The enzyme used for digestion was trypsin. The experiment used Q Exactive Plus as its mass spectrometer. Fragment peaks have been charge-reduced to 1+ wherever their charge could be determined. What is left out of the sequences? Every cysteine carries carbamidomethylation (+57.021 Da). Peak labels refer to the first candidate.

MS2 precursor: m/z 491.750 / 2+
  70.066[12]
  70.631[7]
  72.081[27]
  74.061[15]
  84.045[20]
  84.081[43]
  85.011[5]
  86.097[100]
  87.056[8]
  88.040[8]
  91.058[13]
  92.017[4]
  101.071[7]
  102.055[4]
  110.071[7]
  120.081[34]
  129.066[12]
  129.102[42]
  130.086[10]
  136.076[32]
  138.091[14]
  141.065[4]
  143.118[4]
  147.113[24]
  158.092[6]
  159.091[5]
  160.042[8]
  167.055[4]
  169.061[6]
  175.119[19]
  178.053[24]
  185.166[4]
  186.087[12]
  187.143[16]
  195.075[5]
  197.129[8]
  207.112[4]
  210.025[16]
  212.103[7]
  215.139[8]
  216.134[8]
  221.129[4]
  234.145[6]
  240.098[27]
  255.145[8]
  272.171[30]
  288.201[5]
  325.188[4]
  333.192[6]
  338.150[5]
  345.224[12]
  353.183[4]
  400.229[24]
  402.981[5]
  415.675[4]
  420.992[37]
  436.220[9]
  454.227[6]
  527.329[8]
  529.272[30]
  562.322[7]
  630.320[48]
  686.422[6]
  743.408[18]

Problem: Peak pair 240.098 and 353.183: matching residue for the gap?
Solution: Peak-to-peak difference 113.085; matches leucine or isoleucine (L/I), residue mass 113.084.

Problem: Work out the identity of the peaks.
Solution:
175.119,y(1) +R
272.171,y(2) +P
400.229,y(3) +Q
529.272,y(4) +E
630.320,y(5) +T
743.408,y(6) +L
240.098,b(2) +[-17.0265]-QQ
353.183,b(3) +L
454.227,b(4) +T
158.092,y(1)-NH3
255.145,y(2)-NH3
436.220,b(4)-H2O
84.045,a(1)
212.103,a(2)
325.188,a(3)
187.143,internal LT-CO
197.129,internal LT-H2O
215.139,internal LT
70.066,P immonium
74.061,T immonium
86.097,L/I immonium
101.071,Q immonium
102.055,E immonium

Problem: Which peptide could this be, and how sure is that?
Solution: [-17.0265]-QQLTEQPR (very high, 99%)

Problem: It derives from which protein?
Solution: Unsaturated rhamnogalacturonyl hydrolase (SAMN05444388_1075, A0A1M5QFC4), residues 150 to 157.

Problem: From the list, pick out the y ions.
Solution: y1, y2, y3, y4, y5 and y6.